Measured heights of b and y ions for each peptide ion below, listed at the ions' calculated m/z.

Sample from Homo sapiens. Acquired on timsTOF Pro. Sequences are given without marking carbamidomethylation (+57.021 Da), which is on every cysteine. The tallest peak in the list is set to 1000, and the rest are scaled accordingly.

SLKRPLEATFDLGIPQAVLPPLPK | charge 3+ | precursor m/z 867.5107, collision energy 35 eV
771.438 (1000) = b14++;
551.355 (595) = y5;
530.332 (455) = y10++;
824.499 (385) = b7;
586.874 (362) = y11++;
572.330 (352) = b10++;
714.896 (349) = b13++;
1059.656 (342) = y10;
357.250 (329) = y3;
686.385 (259) = b12++;
763.508 (249) = y7;
664.439 (226) = y6;
883.994 (216) = b16++;
454.302 (206) = y4;
919.512 (196) = b17++;
485.319 (193) = b4;
819.964 (189) = b15++;
962.603 (186) = y9;
1179.183 (176) = b22++;
1541.869 (169) = b14;
244.166 (140) = y2;
834.545 (136) = y8;
1371.763 (133) = b12;
802.974 (126) = y15++;
996.584 (33) = b9

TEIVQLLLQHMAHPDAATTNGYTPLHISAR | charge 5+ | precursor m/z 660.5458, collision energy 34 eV
446.272 (1000) = y4;
793.468 (976) = y7;
231.098 (646) = b2;
447.761 (573) = y8++;
715.873 (573) = y13++;
397.238 (542) = y7++;
583.331 (524) = y5;
684.393 (427) = b6;
696.415 (342) = y6;
899.469 (274) = b16++;
894.516 (268) = y8;
571.309 (226) = b5;
614.825 (219) = y11++;
910.561 (171) = b8;
797.477 (146) = b7;
1228.643 (134) = y11;
1329.691 (55) = y12

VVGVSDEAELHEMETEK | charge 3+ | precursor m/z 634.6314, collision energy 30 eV
774.330 (1000) = y13++;
730.814 (637) = y12++;
852.375 (575) = y15++;
256.166 (570) = b3;
673.301 (451) = y11++;
573.261 (383) = y9++;
508.740 (357) = y8++;
823.864 (342) = y14++;
766.329 (316) = y6;
637.286 (311) = y5;
355.234 (301) = b4;
608.779 (264) = y10++;
506.246 (254) = y4;
886.415 (249) = b9;
901.909 (233) = y16++;
1016.472 (228) = y8;
1145.514 (218) = y9;
903.388 (212) = y7;
377.203 (202) = y3

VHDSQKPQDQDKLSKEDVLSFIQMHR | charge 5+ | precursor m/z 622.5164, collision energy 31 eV
571.277 (1000) = y4;
760.379 (917) = b13++;
286.142 (727) = y4++;
237.135 (634) = b2;
459.734 (583) = y7++;
989.977 (505) = b17++;
1039.511 (505) = b18++;
342.684 (479) = y5++;
1031.546 (464) = y8;
1096.053 (464) = b19++;
1139.569 (412) = b20++;
684.361 (397) = y5;
312.178 (381) = y2;
443.218 (356) = y3;
567.252 (351) = b5;
795.409 (351) = y13++;
695.347 (320) = b6;
918.461 (309) = y7;
1245.641 (263) = y10;
920.458 (242) = b8;
792.400 (237) = b7;
831.429 (113) = y6;
352.162 (98) = b3;
851.951 (98) = y14++

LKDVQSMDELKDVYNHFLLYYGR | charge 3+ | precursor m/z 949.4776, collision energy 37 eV
357.213 (1000) = b3;
784.435 (984) = y6;
534.785 (976) = y8++;
558.267 (800) = y4;
1088.541 (760) = b18++;
832.914 (696) = b14++;
1367.171 (656) = y22++;
584.340 (600) = b5;
671.351 (576) = y5;
673.338 (576) = y10++;
1287.661 (480) = b11;
1088.530 (432) = y17++;
917.440 (424) = b8;
1345.669 (400) = y10;
722.872 (392) = y11++;
1159.566 (392) = b10;
1182.605 (352) = y9;
1068.562 (328) = y8;
671.372 (168) = b6;
931.504 (168) = y7;
751.382 (160) = b13++

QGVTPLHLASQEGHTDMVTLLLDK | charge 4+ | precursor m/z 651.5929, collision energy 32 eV
801.508 (1000) = y7;
601.392 (809) = y5;
375.224 (801) = y3;
728.371 (750) = b14++;
800.406 (691) = y14++;
488.308 (625) = y4;
935.983 (493) = y17++;
643.345 (463) = y11++;
932.549 (463) = y8;
1047.575 (441) = y9;
1148.623 (434) = y10;
386.203 (419) = b4;
843.922 (419) = y15++;
702.440 (412) = y6;
1342.703 (368) = y12;
879.441 (360) = y16++;
262.140 (213) = y2;
733.399 (74) = b7

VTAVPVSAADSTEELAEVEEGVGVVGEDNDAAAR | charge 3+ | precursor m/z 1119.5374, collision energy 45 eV
587.278 (1000) = y12++;
1017.460 (1000) = y10;
617.300 (773) = y6;
567.350 (743) = b6;
1587.724 (622) = y16;
732.327 (591) = y7;
796.456 (515) = b9;
503.257 (440) = y5;
1116.528 (424) = y11;
468.282 (401) = b5;
1173.549 (394) = y12;
558.768 (387) = y11++;
371.229 (379) = b4;
1329.639 (371) = y14;
272.160 (349) = b3;
918.391 (349) = y9;
998.515 (349) = b11;
861.370 (318) = y8;
1470.732 (311) = b15;
908.421 (258) = y18++

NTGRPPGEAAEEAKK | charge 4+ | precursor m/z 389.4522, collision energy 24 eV
346.245 (1000) = y3;
746.404 (851) = y7;
429.220 (841) = b4;
605.278 (682) = b12++;
675.367 (580) = y6;
604.330 (383) = y5;
1126.574 (84) = y11

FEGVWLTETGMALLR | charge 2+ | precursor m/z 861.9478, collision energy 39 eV
277.118 (1000) = b2;
761.434 (583) = y7;
991.524 (575) = y9;
433.208 (542) = b4;
619.287 (483) = b5;
660.386 (408) = y6;
890.476 (317) = y8;
1104.608 (233) = y10

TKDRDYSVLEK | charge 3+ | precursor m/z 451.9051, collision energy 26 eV
626.830 (1000) = y10++;
616.305 (770) = b5;
562.783 (594) = y9++;
539.780 (558) = b9++;
276.155 (509) = y2;
488.308 (503) = y4;
853.430 (412) = y7;
866.400 (291) = b7;
505.269 (273) = y8++;
779.368 (273) = b6;
965.469 (267) = b8;
738.403 (255) = y6

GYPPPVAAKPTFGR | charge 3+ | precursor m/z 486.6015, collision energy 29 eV
577.309 (1000) = y5;
705.404 (644) = y6;
570.830 (575) = y11++;
847.478 (511) = y8;
776.441 (481) = y7;
522.303 (476) = y10++;
424.243 (459) = y8++;
946.547 (305) = y9;
473.777 (262) = y9++;
480.257 (249) = y4;
415.198 (223) = b4;
379.209 (219) = y3;
1043.600 (159) = y10;
619.356 (86) = y12++

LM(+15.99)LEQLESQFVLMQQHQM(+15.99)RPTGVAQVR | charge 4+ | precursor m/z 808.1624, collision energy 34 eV
374.211 (1000) = b3;
698.367 (752) = y12++;
1071.557 (591) = y18++;
948.488 (561) = y16++;
261.127 (475) = b2;
744.396 (449) = b6;
762.397 (434) = y13++;
891.946 (364) = y15++;
1243.623 (354) = y21++;
730.421 (348) = y7;
1364.194 (338) = y23++;
998.022 (283) = y17++;
631.312 (273) = b5;
503.253 (268) = b4;
827.473 (197) = y8;
629.838 (162) = y11++;
1135.586 (146) = y19++;
826.426 (45) = y14++

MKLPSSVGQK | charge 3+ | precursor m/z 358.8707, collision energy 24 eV
373.227 (1000) = b3;
260.143 (579) = b2;
800.433 (573) = b8;
275.171 (556) = y2;
518.293 (472) = y5;
332.193 (455) = y3;
431.261 (449) = y4;
702.378 (388) = y7;
605.325 (303) = y6;
644.344 (247) = b6;
815.462 (242) = y8;
470.280 (219) = b4

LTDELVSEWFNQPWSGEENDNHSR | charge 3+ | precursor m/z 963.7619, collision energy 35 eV
459.209 (1000) = b4;
371.665 (750) = y6++;
671.361 (750) = b6;
1001.925 (672) = y16++;
908.885 (664) = y15++;
572.293 (586) = b5;
758.393 (535) = b7;
1427.593 (517) = y12;
572.734 (172) = y10++